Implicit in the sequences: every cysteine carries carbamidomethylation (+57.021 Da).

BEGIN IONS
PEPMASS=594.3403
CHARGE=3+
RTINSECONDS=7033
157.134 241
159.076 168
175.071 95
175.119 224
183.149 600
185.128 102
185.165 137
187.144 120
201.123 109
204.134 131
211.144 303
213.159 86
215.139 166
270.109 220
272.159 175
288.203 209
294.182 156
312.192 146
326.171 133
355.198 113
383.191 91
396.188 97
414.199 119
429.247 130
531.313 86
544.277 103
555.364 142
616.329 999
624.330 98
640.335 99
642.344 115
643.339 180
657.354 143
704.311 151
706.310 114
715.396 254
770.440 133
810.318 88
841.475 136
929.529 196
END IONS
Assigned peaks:
y6 616.329
y7 715.396
y9 929.529
b2 175.071
b7 642.344
b5-H2O 414.199
b7-H2O 624.330
PGD internal 270.109
PIT-H2O internal 294.182
PIT internal 312.192
GSLP internal 355.198
PGDL internal 383.191
First choice: SSGSLPIPITIVPGDLSK
P(correct): 90%
Other candidates: none
Molecular formula: C80H137N19O26 | Monoisotopic mass: 1779.9982 Da | Mass error: +0.5 ppm | From protein: Universal stress family protein (SPO0386, Q5LXH7) | Protein positions: 132-149 | Measured neutral mass: 1779.999 Da | Order taken from the database: G3-I7, P8-I9, T10-I11, P13-K18

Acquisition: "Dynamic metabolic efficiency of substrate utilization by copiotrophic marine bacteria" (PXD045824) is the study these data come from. Species listed for the study: Alteromonas macleodii and Ruegeria pomeroyi DSS-3. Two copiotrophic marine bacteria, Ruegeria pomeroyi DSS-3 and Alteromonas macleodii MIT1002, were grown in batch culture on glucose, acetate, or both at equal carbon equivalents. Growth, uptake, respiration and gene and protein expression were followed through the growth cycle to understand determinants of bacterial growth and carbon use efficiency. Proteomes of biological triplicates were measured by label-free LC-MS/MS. Sample conditions: strain: DSS-3; material: cells; medium: acetate. Peptides were generated by digestion with trypsin. The measurements were made on Orbitrap Fusion.